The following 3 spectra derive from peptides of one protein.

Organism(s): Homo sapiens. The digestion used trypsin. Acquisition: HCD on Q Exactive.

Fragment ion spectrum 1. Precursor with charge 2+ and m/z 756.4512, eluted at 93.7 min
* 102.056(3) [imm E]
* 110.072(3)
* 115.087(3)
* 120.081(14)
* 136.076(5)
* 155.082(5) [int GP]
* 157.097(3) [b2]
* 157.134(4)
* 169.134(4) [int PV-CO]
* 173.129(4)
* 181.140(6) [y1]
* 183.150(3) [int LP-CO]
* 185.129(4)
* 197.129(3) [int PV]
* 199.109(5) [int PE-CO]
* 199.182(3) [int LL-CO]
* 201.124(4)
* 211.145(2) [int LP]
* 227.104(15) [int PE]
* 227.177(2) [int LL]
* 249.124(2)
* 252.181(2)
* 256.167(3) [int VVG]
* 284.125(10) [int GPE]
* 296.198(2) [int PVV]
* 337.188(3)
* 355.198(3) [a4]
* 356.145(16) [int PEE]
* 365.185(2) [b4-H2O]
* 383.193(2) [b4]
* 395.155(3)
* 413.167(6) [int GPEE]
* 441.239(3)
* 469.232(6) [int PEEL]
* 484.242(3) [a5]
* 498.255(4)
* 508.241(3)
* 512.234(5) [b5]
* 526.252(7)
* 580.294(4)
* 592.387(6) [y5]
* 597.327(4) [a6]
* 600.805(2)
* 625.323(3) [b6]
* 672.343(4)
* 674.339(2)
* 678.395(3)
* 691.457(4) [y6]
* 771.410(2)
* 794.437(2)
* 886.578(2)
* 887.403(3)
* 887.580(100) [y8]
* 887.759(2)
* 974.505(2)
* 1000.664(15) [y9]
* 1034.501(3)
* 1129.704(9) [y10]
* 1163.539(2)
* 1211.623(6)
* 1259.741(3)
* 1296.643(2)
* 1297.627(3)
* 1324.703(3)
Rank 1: VGPEELPVVGQLLR(+6) (very strong, 99%)

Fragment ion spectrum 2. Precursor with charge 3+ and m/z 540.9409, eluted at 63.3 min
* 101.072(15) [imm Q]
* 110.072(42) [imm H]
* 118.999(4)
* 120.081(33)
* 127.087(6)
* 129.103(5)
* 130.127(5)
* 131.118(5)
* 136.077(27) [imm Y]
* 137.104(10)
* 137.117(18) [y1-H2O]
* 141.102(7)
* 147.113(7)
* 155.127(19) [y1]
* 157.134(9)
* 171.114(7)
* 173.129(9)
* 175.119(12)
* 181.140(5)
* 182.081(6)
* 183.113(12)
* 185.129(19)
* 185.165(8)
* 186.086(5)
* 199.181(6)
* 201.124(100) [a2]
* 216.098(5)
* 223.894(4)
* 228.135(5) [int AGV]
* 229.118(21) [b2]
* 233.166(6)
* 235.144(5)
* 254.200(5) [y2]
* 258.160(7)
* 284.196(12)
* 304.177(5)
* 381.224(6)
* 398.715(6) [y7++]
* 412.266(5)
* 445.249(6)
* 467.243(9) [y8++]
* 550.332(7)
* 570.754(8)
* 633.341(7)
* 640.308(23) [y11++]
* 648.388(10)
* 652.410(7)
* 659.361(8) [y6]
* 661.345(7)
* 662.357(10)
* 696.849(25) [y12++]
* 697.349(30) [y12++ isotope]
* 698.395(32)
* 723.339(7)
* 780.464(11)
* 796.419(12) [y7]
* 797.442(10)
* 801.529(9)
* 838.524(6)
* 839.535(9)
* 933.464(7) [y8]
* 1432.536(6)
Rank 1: DLLSQMHHYNAGVK(+8) (very strong, 99%)

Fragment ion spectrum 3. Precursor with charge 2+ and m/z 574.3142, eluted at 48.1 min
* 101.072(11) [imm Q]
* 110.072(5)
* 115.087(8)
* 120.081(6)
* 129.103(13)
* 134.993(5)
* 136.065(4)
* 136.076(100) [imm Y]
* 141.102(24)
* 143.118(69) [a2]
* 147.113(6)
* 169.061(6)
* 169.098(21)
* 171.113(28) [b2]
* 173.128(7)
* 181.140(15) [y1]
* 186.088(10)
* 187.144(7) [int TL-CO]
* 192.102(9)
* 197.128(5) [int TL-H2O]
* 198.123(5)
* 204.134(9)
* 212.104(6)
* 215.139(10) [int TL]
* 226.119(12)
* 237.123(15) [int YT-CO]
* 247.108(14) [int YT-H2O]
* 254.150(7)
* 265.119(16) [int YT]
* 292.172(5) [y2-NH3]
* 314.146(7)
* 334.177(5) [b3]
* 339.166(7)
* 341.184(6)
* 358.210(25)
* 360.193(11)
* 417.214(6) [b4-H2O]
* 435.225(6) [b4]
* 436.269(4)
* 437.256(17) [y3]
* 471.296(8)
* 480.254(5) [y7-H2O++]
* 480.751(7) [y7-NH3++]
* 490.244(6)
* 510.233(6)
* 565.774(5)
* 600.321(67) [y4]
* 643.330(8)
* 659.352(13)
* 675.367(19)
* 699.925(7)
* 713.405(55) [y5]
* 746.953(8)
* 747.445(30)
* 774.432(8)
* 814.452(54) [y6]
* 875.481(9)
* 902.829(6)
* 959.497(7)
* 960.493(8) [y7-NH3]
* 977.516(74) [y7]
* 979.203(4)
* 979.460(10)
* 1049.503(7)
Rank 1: AVYTLYQQR(+6) (very strong, 99%)

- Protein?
  Testis-expressed protein 10 (TEX10, Q9NXF1).

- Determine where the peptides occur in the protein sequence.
  DLLSQMHHYNAGVK (61-74), AVYTLYQQR (505-513), VGPEELPVVGQLLR (852-865).

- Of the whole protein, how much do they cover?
  4% coverage, from 37 of 929 residues.